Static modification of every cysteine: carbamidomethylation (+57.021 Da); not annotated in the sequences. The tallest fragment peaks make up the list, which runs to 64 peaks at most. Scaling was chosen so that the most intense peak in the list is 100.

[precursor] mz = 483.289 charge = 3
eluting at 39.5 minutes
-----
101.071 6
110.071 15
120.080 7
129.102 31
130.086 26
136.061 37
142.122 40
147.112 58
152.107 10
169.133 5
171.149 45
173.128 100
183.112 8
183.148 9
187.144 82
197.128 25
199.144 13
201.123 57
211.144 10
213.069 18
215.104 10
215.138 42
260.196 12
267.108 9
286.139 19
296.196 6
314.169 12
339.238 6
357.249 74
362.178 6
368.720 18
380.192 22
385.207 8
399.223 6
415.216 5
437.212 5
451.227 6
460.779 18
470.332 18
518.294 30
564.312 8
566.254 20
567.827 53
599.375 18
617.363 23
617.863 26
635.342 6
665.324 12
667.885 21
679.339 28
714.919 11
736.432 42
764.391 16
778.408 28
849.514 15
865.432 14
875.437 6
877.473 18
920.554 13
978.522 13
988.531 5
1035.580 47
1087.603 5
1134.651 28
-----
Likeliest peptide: ITVVDALHEIPLK
Est. probability: 0.99
Bond coverage: 12 of 12
Interpreted peaks:
* 110.07 = imm. H
* 129.10 = y(1)-H2O
* 130.09 = y(1)-NH3
* 147.11 = y(1)
* 171.15 = internal-VV-CO
* 173.13 = internal-TV-CO
* 183.11 = internal-TV-H2O
* 183.15 = internal-IP-CO
* 187.14 = a(2)
* 197.13 = b(2)-H2O
* 199.14 = internal-VV
* 201.12 = internal-TV
* 211.14 = internal-IP
* 215.10 = internal-VD
* 215.14 = b(2)
* 260.20 = y(2)
* 267.11 = internal-HE
* 286.14 = internal-VDA
* 296.20 = b(3)-H2O
* 314.17 = internal-VVD
* 339.24 = y(3)-H2O
* 357.25 = y(3)
* 362.18 = internal-LHE-H2O
* 368.72 = y(6)++
* 380.19 = internal-LHE
* 385.21 = internal-VVDA
* 399.22 = internal-VDAL
* 415.22 = internal-TVVD
* 437.21 = internal-DALH
* 451.23 = internal-ALHE
* 460.78 = y(8)++
* 470.33 = y(4)
* 518.29 = y(9)++
* 567.83 = y(10)++
* 599.38 = y(5)
* 617.36 = y(11)++
* 617.86 = y(11)++ iso1
* 667.89 = y(12)++
* 736.43 = y(6)
* 849.51 = y(7)
* 920.55 = y(8)
* 978.52 = b(9)
* 1035.58 = y(9)
* 1134.65 = y(10)

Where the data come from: Proteins were proteolysed with trypsin. Instrument for these spectra: Q Exactive.